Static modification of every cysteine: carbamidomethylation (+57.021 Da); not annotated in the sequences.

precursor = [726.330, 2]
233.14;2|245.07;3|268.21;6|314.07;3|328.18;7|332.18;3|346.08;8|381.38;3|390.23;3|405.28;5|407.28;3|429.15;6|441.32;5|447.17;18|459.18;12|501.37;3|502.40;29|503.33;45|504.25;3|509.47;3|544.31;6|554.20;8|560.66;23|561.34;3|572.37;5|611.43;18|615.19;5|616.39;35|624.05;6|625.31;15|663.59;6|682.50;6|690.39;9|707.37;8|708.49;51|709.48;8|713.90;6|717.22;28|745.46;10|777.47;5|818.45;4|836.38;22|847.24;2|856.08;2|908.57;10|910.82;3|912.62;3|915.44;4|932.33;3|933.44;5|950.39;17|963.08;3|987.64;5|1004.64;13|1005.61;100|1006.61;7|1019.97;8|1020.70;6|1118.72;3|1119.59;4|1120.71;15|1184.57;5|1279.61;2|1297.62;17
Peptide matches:
1) SDEDPYENPHIK[Label:13C(6)15N(2)] (99%)
Elemental formula: C56[13C]6H90N14[15N]2O24
Explained intensity: 61%
Neutral mass: 1450.645 Da
Order not fixed by the main ion series: S1-D2
Identified fragments: 268.21 (y_2), 332.18 (b_3), 405.28 (y_3), 429.15 (b_4-H2O), 447.17 (b_4), 502.40 (y_4), 503.33 (y_8++), 544.31 (b_5), 616.39 (y_5), 625.31 (y_10++), 707.37 (b_6), 717.22 (precursor-H2O++), 745.46 (y_6), 818.45 (b_7-H2O), 836.38 (b_7), 908.57 (y_7), 932.33 (b_8-H2O), 933.44 (b_8-NH3), 950.39 (b_8), 987.64 (y_8-H2O), 1005.61 (y_8), 1006.61 (y_8 M+1), 1120.71 (y_9), 1184.57 (b_10), 1279.61 (b_11-H2O), 1297.62 (b_11)

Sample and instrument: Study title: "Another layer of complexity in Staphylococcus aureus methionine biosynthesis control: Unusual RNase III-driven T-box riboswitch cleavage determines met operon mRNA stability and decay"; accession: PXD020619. Organism: Staphylococcus aureus subsp. aureus str. Newman. Sample details: strain: Newman; material: cells; medium: chemically defined medium without methionine; treatment: methionine addition after methionine deprivation; dose: 10 mM methionine. Enzyme: trypsin. Low-resolution MS/MS; allow 0.5 m/z on fragment masses.